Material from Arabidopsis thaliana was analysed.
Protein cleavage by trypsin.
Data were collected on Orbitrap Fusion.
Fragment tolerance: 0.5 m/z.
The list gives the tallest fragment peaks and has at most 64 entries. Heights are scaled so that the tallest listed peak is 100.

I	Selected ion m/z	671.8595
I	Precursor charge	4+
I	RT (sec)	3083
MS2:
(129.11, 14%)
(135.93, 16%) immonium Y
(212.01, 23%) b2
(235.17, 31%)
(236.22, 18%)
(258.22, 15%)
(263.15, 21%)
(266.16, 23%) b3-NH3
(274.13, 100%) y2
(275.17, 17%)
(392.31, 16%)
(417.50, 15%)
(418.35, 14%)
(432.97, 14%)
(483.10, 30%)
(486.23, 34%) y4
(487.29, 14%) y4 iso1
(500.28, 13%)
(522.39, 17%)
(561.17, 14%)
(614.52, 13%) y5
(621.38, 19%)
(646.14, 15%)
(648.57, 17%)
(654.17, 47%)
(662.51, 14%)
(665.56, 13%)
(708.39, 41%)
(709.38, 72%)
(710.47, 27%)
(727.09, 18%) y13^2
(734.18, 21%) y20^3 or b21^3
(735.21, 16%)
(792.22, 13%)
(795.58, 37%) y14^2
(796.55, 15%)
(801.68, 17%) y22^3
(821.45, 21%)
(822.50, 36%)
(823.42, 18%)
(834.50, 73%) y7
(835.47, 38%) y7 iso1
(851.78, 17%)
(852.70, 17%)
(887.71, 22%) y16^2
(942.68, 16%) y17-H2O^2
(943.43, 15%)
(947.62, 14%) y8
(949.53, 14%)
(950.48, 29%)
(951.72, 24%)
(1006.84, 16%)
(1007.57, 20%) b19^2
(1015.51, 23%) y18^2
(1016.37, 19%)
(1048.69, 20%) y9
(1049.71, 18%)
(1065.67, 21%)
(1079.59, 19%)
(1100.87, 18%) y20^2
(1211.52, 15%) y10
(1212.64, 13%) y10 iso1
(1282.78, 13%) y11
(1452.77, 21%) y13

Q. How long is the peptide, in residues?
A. The peptide is 25 residues long.

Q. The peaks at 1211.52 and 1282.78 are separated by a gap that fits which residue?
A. Gap: 71.26 | Match: alanine (A) | Residue mass: 71.04

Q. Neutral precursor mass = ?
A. It is 2683.409 Da, since (m/z − 1.00728) × 4 gives that value.

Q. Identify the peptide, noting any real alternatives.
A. NPATTAVQQAIHGLAYTIYGKPDVR
Conf.: 0.99
Alternatives: nothing close

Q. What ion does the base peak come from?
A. The signal at m/z 274.13 is annotated y2: the last 2 residues (VR), charge 1+.

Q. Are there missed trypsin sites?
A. Missed sites: 0.

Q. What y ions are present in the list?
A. y2, y4, y5, y7, y8, y9, y10, y11, y13, y14, y16, y18, y20 and y22.